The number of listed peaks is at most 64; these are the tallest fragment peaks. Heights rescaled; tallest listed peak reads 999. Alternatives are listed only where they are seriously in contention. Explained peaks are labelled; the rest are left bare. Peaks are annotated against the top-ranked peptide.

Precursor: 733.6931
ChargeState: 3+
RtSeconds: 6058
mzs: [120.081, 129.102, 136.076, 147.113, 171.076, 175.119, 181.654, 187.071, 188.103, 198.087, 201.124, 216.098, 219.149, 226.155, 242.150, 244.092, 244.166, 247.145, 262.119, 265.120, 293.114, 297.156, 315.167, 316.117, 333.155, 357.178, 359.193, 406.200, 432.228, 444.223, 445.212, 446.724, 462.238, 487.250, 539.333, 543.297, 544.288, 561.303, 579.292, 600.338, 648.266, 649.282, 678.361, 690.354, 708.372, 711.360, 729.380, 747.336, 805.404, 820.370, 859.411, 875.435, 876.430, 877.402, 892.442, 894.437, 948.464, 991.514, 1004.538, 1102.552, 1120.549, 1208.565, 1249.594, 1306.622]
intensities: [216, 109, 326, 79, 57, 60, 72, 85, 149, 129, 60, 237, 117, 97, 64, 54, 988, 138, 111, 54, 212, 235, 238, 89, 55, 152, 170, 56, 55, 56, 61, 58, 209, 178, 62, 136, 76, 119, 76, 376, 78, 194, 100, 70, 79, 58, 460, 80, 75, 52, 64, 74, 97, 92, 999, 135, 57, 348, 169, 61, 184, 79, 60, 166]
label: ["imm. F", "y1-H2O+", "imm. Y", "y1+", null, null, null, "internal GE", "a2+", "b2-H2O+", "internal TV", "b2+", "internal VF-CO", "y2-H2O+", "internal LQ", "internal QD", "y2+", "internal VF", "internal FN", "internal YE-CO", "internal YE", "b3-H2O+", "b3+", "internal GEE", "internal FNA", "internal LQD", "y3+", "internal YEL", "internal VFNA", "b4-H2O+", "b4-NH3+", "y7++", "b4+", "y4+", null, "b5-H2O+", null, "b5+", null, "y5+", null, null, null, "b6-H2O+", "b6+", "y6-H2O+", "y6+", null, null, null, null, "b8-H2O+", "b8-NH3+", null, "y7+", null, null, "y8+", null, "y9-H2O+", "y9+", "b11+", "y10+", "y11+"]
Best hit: NTVFVFNAGEEVYELQDPK [0.99]
Modified residues: none
Error: +2.0 ppm
Share of listed intensity explained: 85%
Bond coverage: 16 of 18
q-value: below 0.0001
Residues the ladder does not order: N1-T2, N7-A8

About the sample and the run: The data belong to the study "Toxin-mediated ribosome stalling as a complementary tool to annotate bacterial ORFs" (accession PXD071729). Sample species: Mycobacterium tuberculosis H37Rv. The protein sample was treated with trypsin for digestion. Acquisition instrument: Orbitrap Eclipse.